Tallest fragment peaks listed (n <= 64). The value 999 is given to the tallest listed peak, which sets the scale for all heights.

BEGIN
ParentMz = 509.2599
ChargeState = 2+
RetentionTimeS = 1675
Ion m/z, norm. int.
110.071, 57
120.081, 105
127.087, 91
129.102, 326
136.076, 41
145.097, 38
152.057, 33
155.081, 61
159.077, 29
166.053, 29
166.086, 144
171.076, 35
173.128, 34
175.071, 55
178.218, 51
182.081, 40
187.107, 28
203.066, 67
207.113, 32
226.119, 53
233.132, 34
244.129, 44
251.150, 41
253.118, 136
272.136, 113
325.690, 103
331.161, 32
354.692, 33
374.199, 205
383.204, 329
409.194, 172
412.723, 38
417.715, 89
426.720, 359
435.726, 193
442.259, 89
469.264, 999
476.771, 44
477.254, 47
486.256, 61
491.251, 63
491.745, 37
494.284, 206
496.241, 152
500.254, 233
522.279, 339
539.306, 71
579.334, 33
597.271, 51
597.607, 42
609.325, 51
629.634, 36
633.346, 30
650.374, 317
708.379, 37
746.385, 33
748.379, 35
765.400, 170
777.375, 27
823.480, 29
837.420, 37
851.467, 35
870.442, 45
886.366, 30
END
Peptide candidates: {"RDHIKDSF": "99%"}
Explained intensity: 54%
Bond coverage: 6 of 7
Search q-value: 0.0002
From protein: Protein max (MAX, P61244)
Position in protein: 36-43
Stretches of unproven order: R1-D2
Annotation: y1 +F = 166.086, y2 +S = 253.118, y4 +KD = 496.241, y5 +I = 609.325, y6 +H = 746.385, b2 +RD = 272.136, b3 +H = 409.194, b4 +I = 522.279, b5 +K = 650.374, b5++ = 325.690, b6 +D = 765.400, b6++ = 383.204, b7++ +S = 426.720, b5-NH3 = 633.346, b6-NH3 = 748.379, b6-H2O++ = 374.199, b7-H2O++ = 417.715, a4 = 494.284, p-H2O++ = 500.254, int DS-CO = 175.071, int DS = 203.066, int KD = 244.129, int HI = 251.150, int KDS = 331.161, Imm-H = 110.071, Imm-F = 120.081

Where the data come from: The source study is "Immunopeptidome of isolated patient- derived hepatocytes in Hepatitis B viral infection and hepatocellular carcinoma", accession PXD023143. The sample originates from Homo sapiens. Sample conditions: extract: HLA-I bound peptides (immunoprecipitation). Data were acquired on peptides that had not been treated with a protease. The fragmentation method was HCD, and the measurements were made on Orbitrap Fusion Lumos.